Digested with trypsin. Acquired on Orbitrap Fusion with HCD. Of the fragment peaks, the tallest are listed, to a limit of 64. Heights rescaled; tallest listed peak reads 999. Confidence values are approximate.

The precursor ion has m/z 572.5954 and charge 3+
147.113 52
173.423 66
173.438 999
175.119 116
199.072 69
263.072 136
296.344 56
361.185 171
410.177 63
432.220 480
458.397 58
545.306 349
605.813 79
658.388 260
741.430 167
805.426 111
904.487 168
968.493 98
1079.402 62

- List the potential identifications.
  1. M(+15.99)DENNKYM(+15.99)IIAGER (prob. 99%)

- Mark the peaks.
  175.119 y1, 199.072 b2-CH4SO, 263.072 b2, 361.185 y3, 432.220 y4, 545.306 y5, 605.813 y10(2+), 658.388 y6, 741.430 y7-CH4SO, 805.426 y7, 904.487 y8-CH4SO, 968.493 y8

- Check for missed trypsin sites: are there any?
  Yes, 1: after K6.

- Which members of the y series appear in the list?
  y1, y3, y4, y5, y6, y7, y8 and y10.